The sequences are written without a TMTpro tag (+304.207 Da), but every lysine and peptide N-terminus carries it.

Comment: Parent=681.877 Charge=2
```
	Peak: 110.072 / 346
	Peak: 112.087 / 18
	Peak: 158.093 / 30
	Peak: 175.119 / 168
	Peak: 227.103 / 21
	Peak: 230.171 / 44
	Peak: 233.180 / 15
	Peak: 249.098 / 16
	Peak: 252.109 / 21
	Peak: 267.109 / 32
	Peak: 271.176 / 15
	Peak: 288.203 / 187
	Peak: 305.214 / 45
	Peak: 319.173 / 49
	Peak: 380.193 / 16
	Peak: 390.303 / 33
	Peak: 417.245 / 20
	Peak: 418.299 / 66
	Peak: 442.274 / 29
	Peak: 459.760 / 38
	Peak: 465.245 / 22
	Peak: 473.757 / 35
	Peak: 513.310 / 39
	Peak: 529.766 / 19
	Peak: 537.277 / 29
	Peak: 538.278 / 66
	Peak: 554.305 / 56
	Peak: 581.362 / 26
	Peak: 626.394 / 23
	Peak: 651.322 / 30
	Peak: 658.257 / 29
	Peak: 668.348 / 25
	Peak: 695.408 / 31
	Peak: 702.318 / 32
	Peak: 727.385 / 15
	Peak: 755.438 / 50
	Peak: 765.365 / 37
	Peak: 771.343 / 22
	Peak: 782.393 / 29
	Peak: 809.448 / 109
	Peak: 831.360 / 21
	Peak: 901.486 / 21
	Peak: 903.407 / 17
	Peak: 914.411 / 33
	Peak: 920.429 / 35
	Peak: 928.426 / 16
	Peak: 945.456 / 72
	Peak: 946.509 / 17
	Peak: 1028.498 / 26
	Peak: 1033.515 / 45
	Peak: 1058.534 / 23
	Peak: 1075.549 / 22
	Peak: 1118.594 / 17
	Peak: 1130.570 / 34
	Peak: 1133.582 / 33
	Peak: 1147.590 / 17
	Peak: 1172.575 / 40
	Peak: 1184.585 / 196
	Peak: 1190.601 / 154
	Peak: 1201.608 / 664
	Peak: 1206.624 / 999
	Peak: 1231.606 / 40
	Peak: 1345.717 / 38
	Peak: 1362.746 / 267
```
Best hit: LYNNHEIR (0.99)
Modifications: only the fixed ones | Formula: C54[13C]7H96N16[15N]2O17 | Monoisotopic mass: 1361.7376 Da | Intensity explained: 39% | Bond coverage: 7 of 7 | Protein's organism: Homo sapiens | Observed mass: 1361.739 Da | Stretches of unproven order: none
Assignments: 175.119 (y1); 288.203 (y2); 417.245 (y3); 554.305 (y4); 668.348 (y5); 782.393 (y6); 945.456 (y7); 418.299 (b1); 581.362 (b2); 695.408 (b3); 809.448 (b4); 946.509 (b5); 473.757 (b5²⁺); 1075.549 (b6); 538.278 (b6²⁺); 158.093 (y1-NH3); 271.176 (y2-NH3); 537.277 (y4-NH3); 651.322 (y5-NH3); 765.365 (y6-NH3); 928.426 (y7-NH3); 465.245 (b5-NH3²⁺); 1058.534 (b6-NH3); 529.766 (b6-NH3²⁺); 390.303 (a1); 1362.746 (parent); 380.193 (HEI internal); 110.072 (immonium H); 112.087 (immonium R-NH3); 305.214 (tag ion)

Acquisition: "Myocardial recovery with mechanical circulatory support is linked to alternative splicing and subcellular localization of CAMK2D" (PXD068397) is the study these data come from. Taxonomy: Homo sapiens. The protein sample was treated with trypsin for digestion. MS used: Q Exactive HF-X. Peaks come from MaxQuant's processed lists, in which most multiply charged fragments are given as 1+.